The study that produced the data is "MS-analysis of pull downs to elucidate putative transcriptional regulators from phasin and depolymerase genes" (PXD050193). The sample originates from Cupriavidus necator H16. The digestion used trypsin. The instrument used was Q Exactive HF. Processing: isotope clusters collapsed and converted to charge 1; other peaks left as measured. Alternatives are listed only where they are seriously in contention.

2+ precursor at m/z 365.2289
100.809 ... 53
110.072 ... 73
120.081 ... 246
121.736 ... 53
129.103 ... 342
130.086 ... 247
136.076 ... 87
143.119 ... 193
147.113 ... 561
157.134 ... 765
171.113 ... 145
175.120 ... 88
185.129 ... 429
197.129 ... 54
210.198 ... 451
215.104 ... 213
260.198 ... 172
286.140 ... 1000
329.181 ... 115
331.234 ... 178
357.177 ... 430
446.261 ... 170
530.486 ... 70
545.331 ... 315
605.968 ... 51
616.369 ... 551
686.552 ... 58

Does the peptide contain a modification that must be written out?
Modifications to report: none.

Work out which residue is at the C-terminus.
It is lysine (K).

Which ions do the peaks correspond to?
y1-H2O at 129.103; y1-NH3 at 130.086; internal AV-CO at 143.119; y1 at 147.113; a2 at 157.134; internal AV at 171.113; b2 at 185.129; internal VD at 215.104; y2 at 260.198; internal AVD at 286.140; y3 at 331.234; internal AVDA at 357.177; y4 at 446.261; y5 at 545.331; y6 at 616.369

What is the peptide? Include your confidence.
IAVDAIK - firm

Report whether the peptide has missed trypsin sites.
Missed sites: 0.